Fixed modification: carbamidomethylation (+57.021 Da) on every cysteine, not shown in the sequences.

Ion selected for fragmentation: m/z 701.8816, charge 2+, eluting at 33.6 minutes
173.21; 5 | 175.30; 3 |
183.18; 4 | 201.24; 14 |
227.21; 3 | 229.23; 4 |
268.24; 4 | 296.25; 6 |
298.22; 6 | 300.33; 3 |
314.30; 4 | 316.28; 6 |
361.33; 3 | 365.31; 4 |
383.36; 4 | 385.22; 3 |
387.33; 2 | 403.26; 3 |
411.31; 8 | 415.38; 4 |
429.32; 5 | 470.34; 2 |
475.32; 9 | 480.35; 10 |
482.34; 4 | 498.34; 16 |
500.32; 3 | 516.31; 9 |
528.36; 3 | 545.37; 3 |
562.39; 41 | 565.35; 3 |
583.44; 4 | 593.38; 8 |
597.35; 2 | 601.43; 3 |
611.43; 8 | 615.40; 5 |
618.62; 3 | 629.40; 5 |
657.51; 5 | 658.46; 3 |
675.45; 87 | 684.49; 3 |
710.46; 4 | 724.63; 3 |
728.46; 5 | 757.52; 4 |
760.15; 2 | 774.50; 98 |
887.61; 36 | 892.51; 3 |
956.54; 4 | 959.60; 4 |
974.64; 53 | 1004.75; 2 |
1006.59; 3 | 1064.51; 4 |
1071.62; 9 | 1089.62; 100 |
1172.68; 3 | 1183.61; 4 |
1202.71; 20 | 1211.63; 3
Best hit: EAIDSLVLSNSVR [0.99]
Modified residues: none
Calculated mass: 1401.7464 Da
Precursor error: +1.6 ppm
Explained intensity: 81%
Bonds covered: 10 of 12
Observed mass: 1401.749 Da
Peak assignments: 173.21 a2, 175.30 y1, 183.18 b2-H2O, 201.24 b2, 296.25 b3-H2O, 314.30 b3, 361.33 y3, 411.31 b4-H2O, 429.32 b4, 475.32 y4, 498.34 b5-H2O, 516.31 b5, 562.39 y5, 601.43 a6, 611.43 b6-H2O, 629.40 b6, 657.51 y6-H2O, 675.45 y6, 710.46 b7-H2O, 728.46 b7, 757.52 y7-NH3, 774.50 y7, 887.61 y8, 956.54 y9-H2O, 974.64 y9, 1071.62 y10-H2O, 1089.62 y10, 1202.71 y11, 1211.63 b12-NH3

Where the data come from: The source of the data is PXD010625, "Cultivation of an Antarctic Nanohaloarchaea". Sample conditions: run type: fraction series; organism: Candidatus Nanohaloarchaeum antarcticus with Halorubrum lacusprofundi (enrichment co-culture); material: cells (whole cell protein extract); extract: SDS-PAGE gel slice, in-gel trypsin digest; fraction: gel slice below 52 kDa. Enzymatic digestion was performed using trypsin. Run on Orbitrap Fusion Lumos. Expect fragment mass errors of up to 0.5 m/z.